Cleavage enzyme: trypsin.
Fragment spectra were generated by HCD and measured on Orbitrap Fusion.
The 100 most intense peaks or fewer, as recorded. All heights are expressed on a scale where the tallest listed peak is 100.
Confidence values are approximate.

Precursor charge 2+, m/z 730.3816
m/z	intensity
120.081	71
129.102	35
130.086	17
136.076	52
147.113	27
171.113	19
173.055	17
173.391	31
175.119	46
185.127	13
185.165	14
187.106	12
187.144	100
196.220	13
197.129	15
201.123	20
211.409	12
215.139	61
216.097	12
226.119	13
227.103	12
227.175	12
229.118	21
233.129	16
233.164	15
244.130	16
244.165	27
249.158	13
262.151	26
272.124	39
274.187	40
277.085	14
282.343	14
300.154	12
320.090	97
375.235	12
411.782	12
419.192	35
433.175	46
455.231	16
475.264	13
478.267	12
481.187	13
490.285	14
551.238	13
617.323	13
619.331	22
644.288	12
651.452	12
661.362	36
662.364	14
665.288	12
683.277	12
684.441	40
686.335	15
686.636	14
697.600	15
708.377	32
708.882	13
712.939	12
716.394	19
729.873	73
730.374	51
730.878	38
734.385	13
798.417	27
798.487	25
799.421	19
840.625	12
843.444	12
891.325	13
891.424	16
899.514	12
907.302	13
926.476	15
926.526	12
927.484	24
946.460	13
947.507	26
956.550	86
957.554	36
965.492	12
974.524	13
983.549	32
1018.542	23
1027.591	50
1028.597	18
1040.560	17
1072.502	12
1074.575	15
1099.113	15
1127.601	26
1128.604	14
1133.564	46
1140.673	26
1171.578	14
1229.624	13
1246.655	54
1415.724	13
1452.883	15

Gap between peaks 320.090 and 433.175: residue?
With a residue mass of 113.084, leucine or isoleucine (L/I) matches the gap of 113.085.

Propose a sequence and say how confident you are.
(+43.01)-EM(+15.99)LAGTNPVIISR [highly likely, 90%]

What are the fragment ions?
b2 320.09, y9 956.55, y10 1027.59, y1 175.12, b3 433.18, y6 684.44, y9 isotope 957.55, y11 1140.67, y2 262.15, y7 798.49, y10 isotope 1028.60, b1 173.06, y3 375.24

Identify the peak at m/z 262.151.
m/z 262.151, ion y2, the last 2 residues (SR), charge 1+.

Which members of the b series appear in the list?
b1, b2 and b3.